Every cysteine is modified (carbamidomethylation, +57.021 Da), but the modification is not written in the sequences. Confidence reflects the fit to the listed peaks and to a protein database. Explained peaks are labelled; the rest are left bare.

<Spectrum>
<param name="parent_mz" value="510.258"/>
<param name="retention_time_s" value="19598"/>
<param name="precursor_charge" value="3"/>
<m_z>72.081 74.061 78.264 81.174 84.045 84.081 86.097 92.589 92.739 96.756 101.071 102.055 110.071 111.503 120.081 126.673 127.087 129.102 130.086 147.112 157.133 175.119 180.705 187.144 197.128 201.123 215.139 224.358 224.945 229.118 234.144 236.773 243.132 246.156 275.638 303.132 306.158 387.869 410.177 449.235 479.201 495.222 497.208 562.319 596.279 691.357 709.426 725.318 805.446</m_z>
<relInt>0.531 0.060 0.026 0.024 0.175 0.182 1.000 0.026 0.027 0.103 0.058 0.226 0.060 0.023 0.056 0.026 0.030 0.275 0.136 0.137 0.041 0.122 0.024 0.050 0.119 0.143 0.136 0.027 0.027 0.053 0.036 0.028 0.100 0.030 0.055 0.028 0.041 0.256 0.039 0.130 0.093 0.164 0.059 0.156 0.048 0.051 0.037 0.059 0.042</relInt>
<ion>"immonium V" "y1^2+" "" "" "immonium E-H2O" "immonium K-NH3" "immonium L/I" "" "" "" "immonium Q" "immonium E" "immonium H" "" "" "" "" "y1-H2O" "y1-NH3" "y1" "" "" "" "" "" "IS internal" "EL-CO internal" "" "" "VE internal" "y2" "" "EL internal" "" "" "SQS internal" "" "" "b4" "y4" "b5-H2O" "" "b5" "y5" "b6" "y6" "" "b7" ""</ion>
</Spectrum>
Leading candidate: HSGQSVELEISQSK (prob. 0.99)
PTMs: none | Calculated mass: 1527.7529 Da | Intensity explained: 74% | Measured neutral mass: 1527.752 Da | Stretches of unproven order: H1-Q4, S11-Q12

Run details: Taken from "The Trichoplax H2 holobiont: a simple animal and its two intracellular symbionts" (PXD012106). The sample comes from Trichoplax sp. H2. Sample details: material: whole animals. The proteins were cleaved with trypsin. Run on Q Exactive, fragmented with HCD.